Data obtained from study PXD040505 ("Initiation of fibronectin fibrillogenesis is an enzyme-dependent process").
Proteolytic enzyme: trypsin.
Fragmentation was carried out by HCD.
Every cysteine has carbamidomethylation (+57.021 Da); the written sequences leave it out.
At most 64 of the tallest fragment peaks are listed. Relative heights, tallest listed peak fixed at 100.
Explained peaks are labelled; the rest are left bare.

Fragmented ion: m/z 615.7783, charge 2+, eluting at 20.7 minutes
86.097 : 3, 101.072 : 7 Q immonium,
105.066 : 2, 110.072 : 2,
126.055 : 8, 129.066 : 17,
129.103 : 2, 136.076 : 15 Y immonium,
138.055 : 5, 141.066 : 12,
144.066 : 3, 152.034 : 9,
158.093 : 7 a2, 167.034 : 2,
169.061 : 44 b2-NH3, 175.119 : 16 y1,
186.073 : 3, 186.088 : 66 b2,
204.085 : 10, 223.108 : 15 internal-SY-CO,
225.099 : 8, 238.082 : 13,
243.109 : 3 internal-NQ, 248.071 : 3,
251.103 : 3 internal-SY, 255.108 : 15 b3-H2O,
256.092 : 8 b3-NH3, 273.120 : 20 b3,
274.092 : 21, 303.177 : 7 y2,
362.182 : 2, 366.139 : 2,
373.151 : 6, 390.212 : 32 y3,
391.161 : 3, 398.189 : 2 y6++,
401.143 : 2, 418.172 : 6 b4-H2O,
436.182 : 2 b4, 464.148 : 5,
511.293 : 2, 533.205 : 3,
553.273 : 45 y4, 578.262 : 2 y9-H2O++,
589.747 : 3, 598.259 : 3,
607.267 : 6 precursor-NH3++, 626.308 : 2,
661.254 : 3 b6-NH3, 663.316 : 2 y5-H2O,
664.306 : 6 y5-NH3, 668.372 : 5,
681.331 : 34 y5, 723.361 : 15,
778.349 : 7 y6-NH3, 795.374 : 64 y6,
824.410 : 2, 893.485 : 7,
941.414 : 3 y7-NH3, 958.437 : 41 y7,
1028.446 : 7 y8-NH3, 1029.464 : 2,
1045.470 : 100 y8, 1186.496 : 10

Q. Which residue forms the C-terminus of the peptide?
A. Arginine, R.

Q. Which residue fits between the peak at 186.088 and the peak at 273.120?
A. The peaks are 87.032 apart, matching serine (S) with residue mass 87.032.

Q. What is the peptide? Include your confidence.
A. {"GQSYNQYSQR": "99%"}

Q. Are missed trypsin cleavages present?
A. No missed cleavages.